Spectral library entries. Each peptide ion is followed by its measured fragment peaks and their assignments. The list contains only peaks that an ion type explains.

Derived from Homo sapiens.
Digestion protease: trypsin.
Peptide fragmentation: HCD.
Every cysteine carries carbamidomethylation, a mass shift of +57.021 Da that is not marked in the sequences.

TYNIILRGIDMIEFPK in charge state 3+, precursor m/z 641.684
• [120.0806, 12%] (imm. F)
• [129.1015, 5%] (y1-H2O)
• [136.0757, 17%] (imm. Y)
• [147.1125, 6%] (y1)
• [200.1394, 6%] (internal-NI-CO)
• [226.1542, 5%] (y2-H2O)
• [228.1332, 3%] (internal-NI)
• [237.1232, 100%] (a2)
• [244.1655, 51%] (y2)
• [265.1182, 18%] (b2)
• [278.1137, 6%] (internal-YN)
• [351.1630, 2%] (a3)
• [379.1619, 12%] (b3)
• [391.2337, 9%] (y3)
• [489.2022, 2%] (internal-DMIE)
• [520.2758, 3%] (y4)
• [633.3593, 3%] (y5)
• [659.8582, 9%] (y11^2+)
• [716.4036, 21%] (y12^2+)
• [758.4031, 2%] (b13-NH3^2+)
• [764.3994, 4%] (y6)
• [772.9474, 14%] (y13^2+)
• [821.4614, 5%] (y14-NH3^2+)
• [829.9681, 49%] (y14^2+)
• [879.4276, 5%] (y7)
• [911.5009, 5%] (y15^2+)
• [911.9993, 11%] (y15^2+ isotope)
• [1049.5294, 2%] (y9)
Chance of being right: 99%

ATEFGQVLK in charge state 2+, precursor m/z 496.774
• [101.0712, 26%] (imm. Q)
• [102.0551, 48%] (imm. E)
• [120.0807, 58%] (imm. F)
• [129.1020, 44%] (y1-H2O)
• [130.0862, 26%] (y1-NH3)
• [145.0969, 80%] (a2)
• [147.1123, 57%] (y1)
• [155.0811, 57%] (b2-H2O)
• [173.0918, 53%] (b2)
• [260.1962, 34%] (y2)
• [284.1231, 31%] (b3-H2O)
• [285.1553, 15%] (internal-GQV)
• [333.1549, 30%] (internal-FGQ)
• [359.2637, 27%] (y3)
• [432.2221, 12%] (internal-FGQV)
• [544.3438, 61%] (y5)
• [691.4114, 100%] (y6)
• [802.4410, 21%] (y7-H2O)
• [820.4548, 65%] (y7)
Chance of being right: 99%